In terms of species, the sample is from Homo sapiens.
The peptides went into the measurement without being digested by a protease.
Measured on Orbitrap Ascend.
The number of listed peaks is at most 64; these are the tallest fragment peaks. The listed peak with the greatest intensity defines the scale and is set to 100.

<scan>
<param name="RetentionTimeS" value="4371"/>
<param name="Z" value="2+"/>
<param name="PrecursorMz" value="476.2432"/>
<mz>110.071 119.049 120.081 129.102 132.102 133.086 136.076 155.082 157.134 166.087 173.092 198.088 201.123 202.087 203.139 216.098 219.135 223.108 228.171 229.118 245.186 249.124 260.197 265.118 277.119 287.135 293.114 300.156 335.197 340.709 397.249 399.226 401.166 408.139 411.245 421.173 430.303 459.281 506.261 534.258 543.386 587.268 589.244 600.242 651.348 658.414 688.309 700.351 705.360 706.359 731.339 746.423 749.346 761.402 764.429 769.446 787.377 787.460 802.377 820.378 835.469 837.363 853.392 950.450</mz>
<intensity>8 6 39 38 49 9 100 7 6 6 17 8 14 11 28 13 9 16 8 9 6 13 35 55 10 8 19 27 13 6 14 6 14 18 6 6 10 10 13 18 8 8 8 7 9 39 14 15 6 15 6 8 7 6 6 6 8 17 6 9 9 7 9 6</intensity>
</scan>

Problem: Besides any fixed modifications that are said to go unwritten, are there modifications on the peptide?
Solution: No, none.

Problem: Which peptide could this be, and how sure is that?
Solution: FESGISQAL
Match confidence: confident, 99%

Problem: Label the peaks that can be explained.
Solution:
120.08 imm. F
132.10 y1
203.14 y2
249.12 a2
277.12 b2
287.14 internal SQA
421.17 b4
506.26 a5
534.26 b5
731.34 b7-H2O
749.35 b7
787.38 y8-NH3
802.38 b8-H2O
820.38 b8